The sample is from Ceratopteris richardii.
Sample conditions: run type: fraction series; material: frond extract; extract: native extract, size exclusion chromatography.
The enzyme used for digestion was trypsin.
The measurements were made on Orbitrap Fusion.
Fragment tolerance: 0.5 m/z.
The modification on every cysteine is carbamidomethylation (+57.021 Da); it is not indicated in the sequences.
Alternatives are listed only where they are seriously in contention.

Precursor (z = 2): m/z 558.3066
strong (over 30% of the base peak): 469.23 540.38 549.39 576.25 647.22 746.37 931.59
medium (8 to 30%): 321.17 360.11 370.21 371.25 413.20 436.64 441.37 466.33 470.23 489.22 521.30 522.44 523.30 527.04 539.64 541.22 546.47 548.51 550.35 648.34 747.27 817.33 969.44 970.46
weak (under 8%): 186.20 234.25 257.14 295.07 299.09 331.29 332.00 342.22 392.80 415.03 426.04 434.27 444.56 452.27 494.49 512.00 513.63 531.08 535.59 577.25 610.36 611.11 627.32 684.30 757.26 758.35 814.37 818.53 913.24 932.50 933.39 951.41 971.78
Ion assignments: 647.22: y6, 549.39: prec-H2O²⁺, 576.25: y5, 540.38: b6, 746.37: y7, 469.23: b5, 931.59: y9, 370.21: b4, 648.34: y6+i, 541.22: b6+i, 489.22: y4, 969.44: b10, 360.11: y3, 747.27: y7+i, 817.33: y8, 466.33: y9²⁺, 470.23: b5+i, 577.25: y5+i, 610.36: b7-NH3, 932.50: y9+i, 452.27: b5-NH3, 627.32: b7, 299.09: b3, 818.53: y8+i, 951.41: b10-H2O
Suggested sequence: ALNAVASENVK
Match confidence: almost certain, 99%
Close rivals: none
Precursor neutral mass: 1114.599 Da